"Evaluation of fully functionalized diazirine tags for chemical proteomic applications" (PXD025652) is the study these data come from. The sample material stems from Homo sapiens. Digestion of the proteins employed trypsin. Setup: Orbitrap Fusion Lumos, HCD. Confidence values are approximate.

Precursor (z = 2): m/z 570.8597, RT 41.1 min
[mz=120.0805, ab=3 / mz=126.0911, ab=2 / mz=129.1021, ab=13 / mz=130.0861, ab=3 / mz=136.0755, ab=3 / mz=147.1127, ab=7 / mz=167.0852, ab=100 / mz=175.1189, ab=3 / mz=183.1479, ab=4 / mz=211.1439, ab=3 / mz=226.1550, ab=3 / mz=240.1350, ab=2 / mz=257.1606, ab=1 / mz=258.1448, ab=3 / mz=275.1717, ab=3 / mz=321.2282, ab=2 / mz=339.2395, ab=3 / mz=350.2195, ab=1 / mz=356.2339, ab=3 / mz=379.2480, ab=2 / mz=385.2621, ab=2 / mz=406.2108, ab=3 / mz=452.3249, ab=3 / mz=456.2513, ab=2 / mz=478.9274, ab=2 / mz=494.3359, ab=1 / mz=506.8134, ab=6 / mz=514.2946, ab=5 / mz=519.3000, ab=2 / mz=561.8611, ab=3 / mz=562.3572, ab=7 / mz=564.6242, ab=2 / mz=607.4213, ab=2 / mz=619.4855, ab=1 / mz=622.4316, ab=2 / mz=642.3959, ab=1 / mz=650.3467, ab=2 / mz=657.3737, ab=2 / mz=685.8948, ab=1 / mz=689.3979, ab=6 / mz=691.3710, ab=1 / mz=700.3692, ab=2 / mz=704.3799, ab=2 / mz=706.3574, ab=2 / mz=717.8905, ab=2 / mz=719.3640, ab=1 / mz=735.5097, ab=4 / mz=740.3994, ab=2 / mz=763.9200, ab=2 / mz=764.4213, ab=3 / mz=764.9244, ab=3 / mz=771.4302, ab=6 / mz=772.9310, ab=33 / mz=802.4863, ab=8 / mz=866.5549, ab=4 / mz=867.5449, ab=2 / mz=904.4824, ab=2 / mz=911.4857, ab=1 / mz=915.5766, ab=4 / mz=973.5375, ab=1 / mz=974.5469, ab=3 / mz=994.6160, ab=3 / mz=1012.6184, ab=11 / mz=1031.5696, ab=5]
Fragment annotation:
y1	147.11
y2	275.17
y3	406.21
y4	519.30
y6	689.40
y7	802.49
y8	915.58
y9	1012.62
y9^2	506.81
b2	226.16
b3	339.24
b4	452.32
b6	622.43
b7	735.51
b8	866.55
b9	994.62
y1-18	129.10
y1-17	130.09
y2-18	257.16
y2-17	258.14
b3-18	321.23
precursor-18^2	561.86
precursor-17^2	562.36
PIIGI internal	494.34
PIIGIL internal	607.42
Peptide matches:
- KPIIGILMQK - confident, 99%
Precursor error: -4.5 ppm; Explained intensity: 33%; Bond coverage: 8 of 9; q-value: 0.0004; Protein match: Gamma-glutamyl hydrolase (GGH, Q92820); Location: 33-42; Species: Homo sapiens; Neutral mass: 1139.705 Da